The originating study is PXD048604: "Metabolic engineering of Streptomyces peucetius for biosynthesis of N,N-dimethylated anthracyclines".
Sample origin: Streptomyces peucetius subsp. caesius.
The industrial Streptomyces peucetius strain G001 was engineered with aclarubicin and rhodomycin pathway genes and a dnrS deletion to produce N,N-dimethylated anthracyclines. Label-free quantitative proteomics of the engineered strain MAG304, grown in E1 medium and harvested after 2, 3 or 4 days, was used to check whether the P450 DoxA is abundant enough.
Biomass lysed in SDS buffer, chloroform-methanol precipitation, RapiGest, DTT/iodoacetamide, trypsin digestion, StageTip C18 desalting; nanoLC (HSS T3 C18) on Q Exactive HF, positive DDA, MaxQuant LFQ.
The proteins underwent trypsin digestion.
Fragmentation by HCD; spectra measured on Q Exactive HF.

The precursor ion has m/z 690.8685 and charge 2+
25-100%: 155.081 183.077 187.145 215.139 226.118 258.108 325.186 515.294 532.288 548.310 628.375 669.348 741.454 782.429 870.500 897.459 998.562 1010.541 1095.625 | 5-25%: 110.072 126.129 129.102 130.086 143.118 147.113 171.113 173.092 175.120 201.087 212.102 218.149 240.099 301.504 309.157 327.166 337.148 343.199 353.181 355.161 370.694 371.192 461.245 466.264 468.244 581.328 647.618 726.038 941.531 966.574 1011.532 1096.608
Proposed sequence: EAGLIDLHAGWAK
Confidence: 50%
Alternative assignments: EAGLLDLHAGWAK [50%]
Fragment ions under the best match: 110.072 -> imm. H | 129.102 -> y1-H2O | 130.086 -> y1-NH3 | 147.113 -> y1 | 173.092 -> a2 | 183.077 -> b2-H2O | 201.087 -> b2 | 218.149 -> y2 | 240.099 -> b3-H2O | 258.108 -> b3 | 343.199 -> a4 | 353.181 -> b4-H2O | 371.192 -> b4 | 466.264 -> b5-H2O | 532.288 -> y5 | 669.348 -> y6 | 782.429 -> y7 | 897.459 -> y8 | 1010.541 -> y9
Another precursor seems to contribute: TLAPGAELLPAATR, charge 2, m/z 690.90; its peaks: 175.120 -> y1 | 215.139 -> b2 | 515.294 -> y5 | 628.375 -> y6 | 870.500 -> y8 | 998.562 -> y10